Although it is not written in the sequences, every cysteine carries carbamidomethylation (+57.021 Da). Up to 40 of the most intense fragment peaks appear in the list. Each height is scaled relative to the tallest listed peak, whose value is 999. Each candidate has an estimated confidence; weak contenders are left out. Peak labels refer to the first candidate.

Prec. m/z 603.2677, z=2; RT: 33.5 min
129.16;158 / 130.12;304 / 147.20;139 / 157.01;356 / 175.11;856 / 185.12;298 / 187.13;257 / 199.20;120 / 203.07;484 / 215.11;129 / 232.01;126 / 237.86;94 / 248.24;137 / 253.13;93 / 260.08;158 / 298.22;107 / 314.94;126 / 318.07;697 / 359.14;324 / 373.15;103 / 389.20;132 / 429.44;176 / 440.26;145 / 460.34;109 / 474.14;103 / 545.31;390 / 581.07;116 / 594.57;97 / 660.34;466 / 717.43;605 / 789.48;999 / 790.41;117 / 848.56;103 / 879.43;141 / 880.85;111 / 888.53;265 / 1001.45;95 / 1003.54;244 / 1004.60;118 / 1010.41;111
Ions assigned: 359.14 y3, 474.14 y4, 545.31 y5, 660.34 y6, 789.48 y7, 888.53 y8, 1003.54 y9, 203.07 b2, 318.07 b3, 185.12 b2-H2O, 389.20 a4, 175.11 y1 or a2, 594.57 prec-H2O++, 790.41 y7 13C, 1004.60 y9 13C
Rank 1: SDDVEDADALR
Assignment confidence: 99%
Next best: none close
Mods: none | Molecular formula: C47H76N14O23 | Mass error: +0.1 ppm | Explained intensity: 58% | Precursor neutral mass: 1204.521 Da

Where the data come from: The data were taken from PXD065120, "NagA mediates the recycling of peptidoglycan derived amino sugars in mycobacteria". Sample from Mycolicibacterium smegmatis. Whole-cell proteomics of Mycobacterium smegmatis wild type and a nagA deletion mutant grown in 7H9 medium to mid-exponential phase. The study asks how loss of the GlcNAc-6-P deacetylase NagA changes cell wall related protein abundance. Experimental condition: material: whole cells; medium: Middlebrook 7H9; time: mid-exponential phase (OD600 0.8); genotype: wild type. Protein cleavage by trypsin. The mass spectrometer used for acquisition was Orbitrap Fusion. Expect fragment mass errors of up to 0.5 m/z.